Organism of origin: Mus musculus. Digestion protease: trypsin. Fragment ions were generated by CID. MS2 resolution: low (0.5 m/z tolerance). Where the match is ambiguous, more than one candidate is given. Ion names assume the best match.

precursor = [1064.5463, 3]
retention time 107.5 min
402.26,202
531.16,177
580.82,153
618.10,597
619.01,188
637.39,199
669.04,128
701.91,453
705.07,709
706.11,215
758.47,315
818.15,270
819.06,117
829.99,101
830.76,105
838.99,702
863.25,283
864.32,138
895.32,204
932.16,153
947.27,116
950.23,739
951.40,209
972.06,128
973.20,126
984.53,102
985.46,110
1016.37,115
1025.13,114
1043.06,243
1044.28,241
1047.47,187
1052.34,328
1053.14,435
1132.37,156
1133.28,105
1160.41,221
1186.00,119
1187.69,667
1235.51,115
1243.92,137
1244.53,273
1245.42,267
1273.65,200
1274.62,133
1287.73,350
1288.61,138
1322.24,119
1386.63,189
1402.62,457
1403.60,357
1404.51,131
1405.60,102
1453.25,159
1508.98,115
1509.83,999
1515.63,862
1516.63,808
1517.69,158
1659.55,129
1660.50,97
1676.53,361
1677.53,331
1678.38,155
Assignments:
- 402.26: y3 +NLR
- 531.16: y4 +E
- 705.07: y6 +SS
- 818.15: y7 +L
- 947.27: y8 +E
- 1132.37: y10 +AN
- 1676.53: y15
- 838.99: y15++
- 895.32: y16++ +L
- 1016.37: y18++ +LE
- 863.25: b5
- 950.23: b6 +S
- 1047.47: b7 +P
- 1160.41: b8 +L
- 580.82: b8++
- 1273.65: b9 +L
- 637.39: b9++
- 1402.62: b10 +E
- 701.91: b10++
- 1515.63: b11 +L
- 758.47: b11++
- 1187.69: b19++
- 1244.53: b20++ +L
- 1508.98: b25++
- 1659.55: y15-NH3
- 1322.24: b22-H2O++
- 1386.63: b23-H2O++
- 618.10: y5 or b3
- 1287.73: b21++ or y23++
- 706.11: y6 isotope
- 819.06: y7 isotope
- 864.32: b5 isotope
- 951.40: b6 isotope
- 1133.28: y10 isotope
- 1274.62: b9 isotope
- 1403.60: b10 isotope
- 1516.63: b11 isotope
- 1660.50: y15-NH3 isotope
- 1677.53: y15 isotope
Suggested sequence: [TMT6plex]-IFQNMSPLLELPSSC[Carbamidomethyl]LANELSSENLR
Confidence in the match: 0.99
Alternative assignments: -
Mods: a TMT 6/10/11-plex tag on the N-terminus and carbamidomethylation on C15; Chemical formula: C135[13C]4H228N35[15N]O45S2; Backbone bonds with an ion: 14 of 25; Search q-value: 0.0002; Protein's organism: Mus musculus; Precursor neutral mass: 3190.617 Da; Order not fixed by the main ion series: I1-M5, P12-L16, A17-N18, N24-L25